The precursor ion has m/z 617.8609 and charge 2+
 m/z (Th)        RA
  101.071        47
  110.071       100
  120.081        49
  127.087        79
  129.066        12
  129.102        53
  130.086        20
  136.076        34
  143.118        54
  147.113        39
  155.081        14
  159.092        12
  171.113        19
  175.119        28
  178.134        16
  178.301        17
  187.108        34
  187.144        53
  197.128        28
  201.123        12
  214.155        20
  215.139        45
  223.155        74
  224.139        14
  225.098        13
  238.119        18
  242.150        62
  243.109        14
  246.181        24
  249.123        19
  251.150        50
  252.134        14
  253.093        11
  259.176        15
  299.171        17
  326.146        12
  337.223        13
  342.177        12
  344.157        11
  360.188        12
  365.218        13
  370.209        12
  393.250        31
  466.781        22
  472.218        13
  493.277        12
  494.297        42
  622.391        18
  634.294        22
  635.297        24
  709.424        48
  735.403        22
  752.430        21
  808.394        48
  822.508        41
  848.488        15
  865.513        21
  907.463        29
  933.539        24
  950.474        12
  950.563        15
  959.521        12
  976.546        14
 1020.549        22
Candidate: AGIQLSK[Carbamyl]TFVK (85%)
Modifications: carbamylation on K7 | Chemical formula: C56H95N15O16 | Calculated mass: 1233.7081 Da | Backbone bonds with an ion: 8 of 10 | Precursor neutral mass: 1233.707 Da | Order not shown by the fragments: A1-G2, S6-K7
Interpreted peaks: 242.150: b3, 129.102: y1-H2O, 120.081: immonium F, 101.071: a2, 494.297: y4, 147.113: y1, 393.250: y3, 246.181: y2, 735.403: y6-NH3, 865.513: y7, 752.430: y6, 130.086: y1-NH3, 214.155: a3, 299.171: int(GIQ), 848.488: y7-NH3, 976.546: y8-NH3, 224.139: b3-H2O, 370.209: b4, 129.066: b2, 342.177: int(SK[Carbamyl]T-H2O), 360.188: int(SK[Carbamyl]T)

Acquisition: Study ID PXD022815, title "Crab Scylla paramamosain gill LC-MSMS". Sample organism: Scylla paramamosain. Digestion was done with trypsin. Instrument: Orbitrap Fusion Lumos (fragmentation by HCD).